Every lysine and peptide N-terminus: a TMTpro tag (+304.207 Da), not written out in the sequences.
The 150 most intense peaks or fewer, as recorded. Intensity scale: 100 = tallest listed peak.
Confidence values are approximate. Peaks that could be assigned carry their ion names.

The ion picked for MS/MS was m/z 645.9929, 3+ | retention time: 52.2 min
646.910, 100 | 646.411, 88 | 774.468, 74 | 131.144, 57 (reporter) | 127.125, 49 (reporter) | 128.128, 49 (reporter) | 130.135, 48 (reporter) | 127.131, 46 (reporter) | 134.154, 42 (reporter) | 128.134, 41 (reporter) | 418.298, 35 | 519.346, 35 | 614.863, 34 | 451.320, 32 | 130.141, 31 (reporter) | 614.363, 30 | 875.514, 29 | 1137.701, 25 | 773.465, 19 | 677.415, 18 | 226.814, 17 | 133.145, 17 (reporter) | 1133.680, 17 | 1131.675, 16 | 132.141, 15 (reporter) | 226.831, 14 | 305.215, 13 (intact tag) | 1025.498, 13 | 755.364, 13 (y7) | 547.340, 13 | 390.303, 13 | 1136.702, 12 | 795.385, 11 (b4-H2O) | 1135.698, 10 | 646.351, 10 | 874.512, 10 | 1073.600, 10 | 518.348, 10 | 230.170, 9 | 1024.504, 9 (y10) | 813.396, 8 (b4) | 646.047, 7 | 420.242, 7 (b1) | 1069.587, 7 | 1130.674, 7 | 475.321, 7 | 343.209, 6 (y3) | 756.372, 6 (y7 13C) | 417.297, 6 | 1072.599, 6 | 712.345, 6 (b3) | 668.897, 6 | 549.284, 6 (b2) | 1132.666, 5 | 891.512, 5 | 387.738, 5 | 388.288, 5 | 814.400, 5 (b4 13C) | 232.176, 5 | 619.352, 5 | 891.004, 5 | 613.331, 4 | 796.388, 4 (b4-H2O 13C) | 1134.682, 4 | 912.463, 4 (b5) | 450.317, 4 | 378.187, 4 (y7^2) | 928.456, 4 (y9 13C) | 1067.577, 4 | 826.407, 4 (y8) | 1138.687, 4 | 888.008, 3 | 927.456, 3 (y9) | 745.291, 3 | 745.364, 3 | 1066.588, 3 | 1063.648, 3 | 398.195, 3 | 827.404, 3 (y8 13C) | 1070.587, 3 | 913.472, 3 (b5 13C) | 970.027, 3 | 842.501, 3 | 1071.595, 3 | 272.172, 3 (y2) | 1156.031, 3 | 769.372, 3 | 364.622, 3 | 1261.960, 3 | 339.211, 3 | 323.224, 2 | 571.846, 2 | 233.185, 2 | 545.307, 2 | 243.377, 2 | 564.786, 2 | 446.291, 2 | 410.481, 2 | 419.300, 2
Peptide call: N(deam)EYTVPTAPAEDAPR (good, 90%)
Mods: deamidation on N1 | Formula: C78[13C]7H131N19[15N]2O30 | Calculated mass: 1934.9546 Da | Backbone bonds with an ion: 10 of 14 | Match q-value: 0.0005 | Stretches of unproven order: P9-D12, P14-R15

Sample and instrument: The protease used was trypsin. Acquisition instrument: Orbitrap Fusion Lumos.